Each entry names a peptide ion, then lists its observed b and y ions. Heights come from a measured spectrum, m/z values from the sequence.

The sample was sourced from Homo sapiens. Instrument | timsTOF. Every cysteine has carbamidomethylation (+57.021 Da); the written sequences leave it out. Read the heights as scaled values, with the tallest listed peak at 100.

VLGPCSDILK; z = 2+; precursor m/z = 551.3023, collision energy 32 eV
(260.20, 76) "y2"
(270.18, 58) "b3"
(373.28, 47) "y3"
(488.31, 29) "y4"
(575.34, 65) "y5"
(735.37, 58) "y6"
(832.42, 42) "y7"
(889.44, 100) "y8"
(955.49, 51) "b9"
(1002.53, 81) "y9"

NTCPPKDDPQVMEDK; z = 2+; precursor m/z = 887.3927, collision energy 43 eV
(376.13, 77) "b3"
(391.18, 71) "y3"
(473.18, 46) "b4"
(522.22, 100) "y4"
(749.35, 39) "y6"
(813.36, 39) "b7"
(846.40, 69) "y7"
(928.38, 71) "b8"
(961.43, 25) "y8"
(1204.55, 60) "y10"
(1398.66, 59) "y12"
(1558.69, 26) "y13"

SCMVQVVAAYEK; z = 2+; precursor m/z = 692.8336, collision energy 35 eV
(248.07, 31) "b2"
(379.11, 86) "b3"
(439.22, 15) "y3"
(478.18, 38) "b4"
(510.26, 69) "y4"
(581.29, 6) "y5"
(606.24, 36) "b5"
(680.36, 15) "y6"
(705.31, 52) "b6"
(779.43, 44) "y7"
(907.49, 100) "y8"
(1006.56, 38) "y9"
(1137.60, 18) "y10"

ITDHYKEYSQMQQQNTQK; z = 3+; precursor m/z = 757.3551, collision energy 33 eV
(618.32, 53) "y5"
(630.29, 64) "b5"
(746.38, 39) "y6"
(762.84, 88) "b12^2+"
(874.44, 82) "y7"
(902.42, 65) "y14^2+"
(998.45, 79) "b16^2+"
(1005.48, 100) "y8"
(1028.46, 43) "y16^2+"

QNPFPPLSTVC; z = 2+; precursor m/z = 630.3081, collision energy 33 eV
(179.05, 60) "y1"
(340.16, 74) "b3"
(379.16, 52) "y3"
(487.23, 100) "b4"
(584.28, 85) "b5"
(681.34, 64) "b6"
(773.39, 54) "y7"
(794.42, 56) "b7"
(1081.57, 68) "b10"

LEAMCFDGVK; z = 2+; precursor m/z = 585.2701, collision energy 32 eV
(243.13, 13) "b2"
(303.20, 17) "y3"
(314.17, 10) "b3"
(418.23, 14) "y4"
(445.21, 6) "b4"
(565.30, 26) "y5"
(605.24, 5) "b5"
(725.33, 60) "y6"
(856.37, 36) "y7"
(867.34, 7) "b7"
(924.36, 4) "b8"
(927.41, 100) "y8"
(1023.43, 4) "b9"
(1056.45, 21) "y9"

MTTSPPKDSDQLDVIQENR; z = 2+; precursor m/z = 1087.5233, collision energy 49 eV
(289.16, 89) "y2"
(546.26, 100) "y4"
(659.35, 62) "y5"
(743.38, 53) "b7"
(758.42, 62) "y6"
(858.40, 68) "b8"
(1114.59, 48) "y9"
(1559.77, 30) "y13"

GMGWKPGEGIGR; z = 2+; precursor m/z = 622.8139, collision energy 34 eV
(232.14, 10) "y2"
(345.22, 15) "y3"
(402.25, 7) "y4"
(432.17, 32) "b4"
(560.26, 18) "b5"
(685.36, 100) "y7"
(813.46, 17) "y8"
(999.54, 28) "y9"
(1056.56, 25) "y10"
(1070.51, 3) "b11"

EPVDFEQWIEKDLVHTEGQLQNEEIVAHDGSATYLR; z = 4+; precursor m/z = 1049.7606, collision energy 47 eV
(441.20, 73) "b4"
(545.77, 78) "y10^2+"
(595.30, 100) "y11^2+"
(882.43, 71) "y8"
(1019.49, 35) "y9"
(1022.51, 42) "y18^2+"
(1051.02, 97) "y19^2+"
(1166.06, 86) "y21^2+"
(1189.60, 17) "y11"
(1234.59, 65) "y22^2+"
(1302.68, 50) "y12"